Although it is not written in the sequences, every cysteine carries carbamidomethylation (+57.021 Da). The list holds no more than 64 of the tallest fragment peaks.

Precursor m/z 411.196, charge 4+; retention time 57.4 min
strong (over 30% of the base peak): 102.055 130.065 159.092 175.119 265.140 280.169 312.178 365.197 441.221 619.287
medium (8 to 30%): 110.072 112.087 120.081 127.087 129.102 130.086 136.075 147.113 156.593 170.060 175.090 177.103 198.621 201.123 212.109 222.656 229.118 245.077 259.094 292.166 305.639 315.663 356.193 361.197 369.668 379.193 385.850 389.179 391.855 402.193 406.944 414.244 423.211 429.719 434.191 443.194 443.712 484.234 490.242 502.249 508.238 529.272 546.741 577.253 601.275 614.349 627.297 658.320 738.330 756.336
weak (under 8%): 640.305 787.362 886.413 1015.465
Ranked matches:
- RKEDEVEEWQ[Deamidated]HR, 0.99
Modifications: deamidation on Q10; Elemental formula: C69H104N22O25; Calculated mass: 1640.7543 Da; Explained intensity: 58%; Protein: Ezrin (EZR, P15311); Residues: 437-448; Taxon: Homo sapiens; Neutral mass: 1640.755 Da
Fragment matches: y1 (175.119), y2 (312.178), y2++ (156.593), y3 (441.221), y4 (627.297), y5 (756.336), y6++ (443.194), b3 (414.244), b4 (529.272), b4++ (265.140), b5 (658.320), b6++ (379.193), b7 (886.413), b7++ (443.712), b8 (1015.465), b8++ (508.238), b9++ (601.275), y3-H2O (423.211), y4-NH3++ (305.639), y5-H2O (738.330), y5-H2O++ (369.668), y6-H2O++ (434.191), b3-H2O++ (198.621), b5-H2O (640.305), parent-NH3++++ (406.944), internal-EV-CO (201.123), internal-EV (229.118), internal-ED (245.077), internal-EE (259.094), imm E (102.055), imm H (110.072), imm R-NH3 (112.087), imm W (159.092)

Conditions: Sampled organism(s): Homo sapiens. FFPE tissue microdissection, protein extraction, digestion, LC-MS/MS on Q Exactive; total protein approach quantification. Proteins were cut into peptides with trypsin. Fragmentation: HCD.